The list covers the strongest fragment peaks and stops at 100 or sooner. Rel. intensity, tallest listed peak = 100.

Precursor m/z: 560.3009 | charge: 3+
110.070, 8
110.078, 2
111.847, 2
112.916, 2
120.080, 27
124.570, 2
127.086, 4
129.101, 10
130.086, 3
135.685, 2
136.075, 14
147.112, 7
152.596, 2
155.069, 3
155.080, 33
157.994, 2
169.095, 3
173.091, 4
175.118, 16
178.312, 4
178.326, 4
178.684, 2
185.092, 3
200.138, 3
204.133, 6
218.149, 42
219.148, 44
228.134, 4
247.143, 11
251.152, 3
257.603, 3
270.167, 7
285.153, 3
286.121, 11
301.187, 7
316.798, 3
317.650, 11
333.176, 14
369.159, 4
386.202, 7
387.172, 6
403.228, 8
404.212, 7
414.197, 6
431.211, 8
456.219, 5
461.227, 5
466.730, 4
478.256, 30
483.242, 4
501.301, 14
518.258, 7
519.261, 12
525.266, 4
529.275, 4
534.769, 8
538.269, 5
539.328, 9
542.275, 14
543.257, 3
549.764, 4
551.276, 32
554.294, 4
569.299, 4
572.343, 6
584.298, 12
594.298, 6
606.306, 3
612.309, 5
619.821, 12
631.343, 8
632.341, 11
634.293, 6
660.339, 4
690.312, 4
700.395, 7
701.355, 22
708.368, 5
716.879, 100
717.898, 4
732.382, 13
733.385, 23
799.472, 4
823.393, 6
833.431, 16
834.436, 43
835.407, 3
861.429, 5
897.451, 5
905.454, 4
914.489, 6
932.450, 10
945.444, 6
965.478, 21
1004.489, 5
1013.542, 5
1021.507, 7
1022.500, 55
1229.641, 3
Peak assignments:
immonium H	110.070
immonium F	120.080
y1-H2O	129.101
y1-NH3	130.086
y1	147.112
y2	204.133
a2	219.148
b2	247.143
y5++	251.152
internal-DVQA	414.197
y14+++	478.256
y5	501.301
b5	529.275
y6	572.343
internal-PGQHVD	634.293
y7	700.395
y14-NH3++	708.368
y14++	716.879
y8	799.472
y9	914.489
Proposed sequence: FVPGQHVDVQAPSIGK
Estimated confidence: secure
Molecular formula: C76H119N21O22; Calculated mass: 1677.8839 Da; Matched intensity: 31%; Backbone bonds with an ion: 9 of 15; Neutral mass: 1677.881 Da

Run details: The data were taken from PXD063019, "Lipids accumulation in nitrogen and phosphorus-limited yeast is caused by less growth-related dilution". Species listed for the study: Yarrowia lipolytica and Rhodotorula toruloides. The sample: strain: IFO0880; material: cells; method: label-free data-dependent acquisition, Orbitrap Fusion Lumos. Cleaved with trypsin. Fragmentation was done with HCD.